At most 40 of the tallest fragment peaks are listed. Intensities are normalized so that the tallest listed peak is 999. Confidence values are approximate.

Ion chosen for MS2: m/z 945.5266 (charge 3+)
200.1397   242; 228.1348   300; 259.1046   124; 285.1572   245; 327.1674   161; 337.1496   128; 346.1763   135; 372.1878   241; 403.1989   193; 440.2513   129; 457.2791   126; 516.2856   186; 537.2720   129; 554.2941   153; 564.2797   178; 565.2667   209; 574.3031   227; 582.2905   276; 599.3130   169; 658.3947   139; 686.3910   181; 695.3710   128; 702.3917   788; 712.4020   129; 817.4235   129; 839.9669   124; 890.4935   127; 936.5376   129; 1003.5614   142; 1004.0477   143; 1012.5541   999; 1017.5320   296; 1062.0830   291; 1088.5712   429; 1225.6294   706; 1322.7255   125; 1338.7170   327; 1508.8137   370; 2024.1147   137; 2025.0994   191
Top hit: LSNGLNIVPFTGIGLIHASLDKGTGPSR [confident]
PTMs: none | Calculated mass: 2833.5450 Da | Precursor mass error: +4.6 ppm | Share of listed intensity explained: 81% | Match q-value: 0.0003 | Protein: Outer membrane protein beta-barrel domain-containing protein (NITMOv2_0393, A0A0K2G7H8) | Residues: 93-120 | Species: Nitrospira moscoviensis
Fragment ions:
200.1397   242 = internal-LN-CO; 228.1348   300 = internal-LN; 259.1046   124 = internal-SNG; 285.1572   245 = internal-NGL; 327.1674   161 = ?; 337.1496   128 = ?; 346.1763   135 = internal-PFT; 372.1878   241 = b(4)+; 403.1989   193 = internal-PFTG; 440.2513   129 = ?; 457.2791   126 = internal-IVPF; 516.2856   186 = internal-PFTGI; 537.2720   129 = ?; 554.2941   153 = ?; 564.2797   178 = ?; 565.2667   209 = ?; 574.3031   227 = y(6)+; 582.2905   276 = b(6)-NH3+; 599.3130   169 = b(6)+; 658.3947   139 = ?; 686.3910   181 = ?; 695.3710   128 = b(7)-NH3+; 702.3917   788 = y(7)+; 712.4020   129 = b(7)+; 817.4235   129 = y(8)+; 839.9669   124 = y(17)++; 890.4935   127 = y(18)++; 936.5376   129 = ?; 1003.5614   142 = y(20)-H2O++; 1004.0477   143 = y(20)-NH3++; 1012.5541   999 = y(20)++; 1017.5320   296 = y(10)+; 1062.0830   291 = y(21)++; 1088.5712   429 = y(11)+; 1225.6294   706 = y(12)+; 1322.7255   125 = ?; 1338.7170   327 = y(13)+; 1508.8137   370 = y(15)+; 2024.1147   137 = y(20)+; 2025.0994   191 = ?

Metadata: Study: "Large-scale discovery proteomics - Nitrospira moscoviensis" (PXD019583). In terms of species, the sample is from Nitrospira moscoviensis. Experimental condition: strain: M-1; genome: NZ_CP011801.1; material: cells; medium: NOB mineral salts medium with nitrite; setting: membrane bioreactor, steady state; extract: membrane protein fraction (DDM solubilised). The peptides come from proteins digested with trypsin. The mass spectrometer was Q Exactive.